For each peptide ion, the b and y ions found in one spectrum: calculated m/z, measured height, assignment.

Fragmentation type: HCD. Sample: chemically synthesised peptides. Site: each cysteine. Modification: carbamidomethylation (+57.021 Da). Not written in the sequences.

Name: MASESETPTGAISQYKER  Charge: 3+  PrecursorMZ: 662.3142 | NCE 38
picco 175.119 int. 34 = y1
picco 203.085 int. 44 = b2
picco 290.117 int. 19 = b3
picco 304.162 int. 11 = y2
picco 405.709 int. 4 = y6(2+)
picco 432.257 int. 13 = y3
picco 462.251 int. 3 = y7(2+)
picco 526.280 int. 14 = y9(2+)
picco 576.804 int. 11 = y10(2+)
picco 595.320 int. 26 = y4
picco 625.330 int. 61 = y11(2+)
picco 675.854 int. 10 = y12(2+)
picco 723.378 int. 21 = y5
picco 810.410 int. 100 = y6
picco 923.495 int. 53 = y7
picco 994.532 int. 18 = y8
picco 1051.553 int. 59 = y9
picco 1152.601 int. 38 = y10
picco 1249.654 int. 89 = y11
picco 1350.701 int. 10 = y12

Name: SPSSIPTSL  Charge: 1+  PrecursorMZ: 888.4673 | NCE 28
picco 185.092 int. 5 = b2
picco 219.134 int. 4 = y2
picco 272.124 int. 4 = b3
picco 320.182 int. 3 = y3
picco 359.156 int. 18 = b4
picco 417.234 int. 100 = y4
picco 472.240 int. 28 = b5
picco 530.318 int. 5 = y5
picco 569.293 int. 2 = b6
picco 670.341 int. 2 = b7
picco 757.373 int. 3 = b8

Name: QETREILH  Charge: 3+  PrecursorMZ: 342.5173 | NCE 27
picco 156.077 int. 100 = y1
picco 269.161 int. 21 = y2
picco 334.198 int. 22 = y5(2+)
picco 382.245 int. 4 = y3
picco 384.722 int. 38 = y6(2+)
picco 435.738 int. 5 = b7(2+)
picco 449.243 int. 13 = y7(2+)
picco 511.287 int. 4 = y4

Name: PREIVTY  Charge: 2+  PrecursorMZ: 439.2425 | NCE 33
picco 182.081 int. 98 = y1
picco 248.648 int. 8 = b4(2+)
picco 254.161 int. 14 = b2
picco 283.129 int. 54 = y2
picco 298.182 int. 2 = b5(2+)
picco 348.706 int. 4 = b6(2+)
picco 383.204 int. 32 = b3
picco 496.288 int. 90 = b4
picco 595.356 int. 100 = b5
picco 696.404 int. 27 = b6

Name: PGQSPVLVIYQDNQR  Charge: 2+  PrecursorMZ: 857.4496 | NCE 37
picco 155.081 int. 19 = b2
picco 175.119 int. 18 = y1
picco 283.140 int. 67 = b3
picco 303.178 int. 6 = y2
picco 370.172 int. 38 = b4
picco 417.220 int. 66 = y3
picco 467.225 int. 9 = b5
picco 532.247 int. 9 = y4
picco 566.293 int. 10 = b6
picco 660.306 int. 14 = y5
picco 679.377 int. 9 = b7
picco 778.446 int. 4 = b8
picco 823.369 int. 46 = y6
picco 936.453 int. 67 = y7
picco 1035.522 int. 61 = y8
picco 1148.606 int. 51 = y9
picco 1247.674 int. 18 = y10
picco 1344.727 int. 100 = y11
picco 1431.759 int. 30 = y12
picco 1616.839 int. 6 = y14

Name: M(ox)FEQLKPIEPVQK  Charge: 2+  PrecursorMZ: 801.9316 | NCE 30
picco 147.113 int. 15 = y1
picco 275.171 int. 32 = y2
picco 295.111 int. 30 = b2
picco 374.240 int. 6 = y3
picco 424.154 int. 34 = b3
picco 471.293 int. 82 = y4
picco 552.212 int. 35 = b4
picco 566.789 int. 2 = b9(2+)
picco 590.358 int. 3 = y10(2+)
picco 600.335 int. 11 = y5
picco 615.315 int. 6 = b10(2+)
picco 654.880 int. 8 = y11(2+)
picco 664.850 int. 1 = b11(2+)
picco 665.296 int. 27 = b5
picco 713.419 int. 3 = y6
picco 728.414 int. 4 = y12(2+)
picco 810.472 int. 100 = y7
picco 890.444 int. 2 = b7
picco 938.567 int. 37 = y8
picco 1003.528 int. 4 = b8
picco 1051.651 int. 16 = y9
picco 1132.571 int. 18 = b9
picco 1179.710 int. 6 = y10
picco 1308.752 int. 6 = y11
picco 1328.692 int. 10 = b11
picco 1456.750 int. 4 = b12

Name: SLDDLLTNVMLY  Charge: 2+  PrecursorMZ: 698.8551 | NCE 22
picco 182.081 int. 100 = y1
picco 201.123 int. 16 = b2
picco 295.165 int. 73 = y2
picco 426.206 int. 16 = y3
picco 544.261 int. 14 = b5
picco 639.317 int. 14 = y5
picco 657.345 int. 22 = b6
picco 740.365 int. 30 = y6
picco 971.504 int. 62 = b9
picco 1102.545 int. 59 = b10
picco 1215.629 int. 22 = b11

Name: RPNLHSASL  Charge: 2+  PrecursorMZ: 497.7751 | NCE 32
picco 110.071 int. 23 = immonium H
picco 132.102 int. 7 = y1
picco 219.134 int. 29 = y2
picco 254.161 int. 3 = b2
picco 290.171 int. 2 = y3
picco 309.677 int. 65 = b5(2+)
picco 353.193 int. 100 = b6(2+)
picco 368.204 int. 4 = b3
picco 371.198 int. 2 = y7(2+)
picco 377.203 int. 1 = y4
picco 388.712 int. 36 = b7(2+)
picco 432.228 int. 43 = b8(2+)
picco 481.288 int. 37 = b4
picco 514.262 int. 4 = y5
picco 618.347 int. 40 = b5
picco 705.379 int. 11 = b6
picco 776.416 int. 11 = b7
picco 838.442 int. 2 = y8
picco 863.448 int. 5 = b8

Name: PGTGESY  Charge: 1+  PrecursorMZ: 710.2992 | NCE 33
picco 155.081 int. 52 = b2
picco 182.081 int. 13 = y1
picco 256.129 int. 73 = b3
picco 269.113 int. 46 = y2
picco 313.151 int. 44 = b4
picco 442.193 int. 100 = b5
picco 529.225 int. 45 = b6
picco 556.225 int. 15 = y5
picco 613.246 int. 12 = y6

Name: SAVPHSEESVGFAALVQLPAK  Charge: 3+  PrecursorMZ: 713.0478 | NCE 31
picco 147.113 int. 13 = y1
picco 159.076 int. 11 = b2
picco 218.150 int. 6 = y2
picco 258.145 int. 6 = b3
picco 290.148 int. 4 = b6(2+)
picco 315.203 int. 100 = y3
picco 384.753 int. 5 = y7(2+)
picco 428.287 int. 33 = y4
picco 492.257 int. 2 = b5
picco 512.241 int. 4 = b10(2+)
picco 540.751 int. 10 = b11(2+)
picco 556.345 int. 29 = y5
picco 579.289 int. 2 = b6
picco 614.286 int. 10 = b12(2+)
picco 649.804 int. 18 = b13(2+)
picco 655.414 int. 85 = y6
picco 685.323 int. 9 = b14(2+)
picco 708.331 int. 2 = b7
picco 741.865 int. 2 = b15(2+)
picco 768.498 int. 55 = y7
picco 837.374 int. 11 = b8
picco 839.535 int. 61 = y8
picco 910.572 int. 32 = y9
picco 924.406 int. 19 = b9
picco 1023.474 int. 14 = b10
picco 1057.641 int. 4 = y10
picco 1080.496 int. 53 = b11
picco 1114.662 int. 11 = y11
picco 1227.564 int. 10 = b12
picco 1298.601 int. 4 = b13
picco 1369.638 int. 6 = b14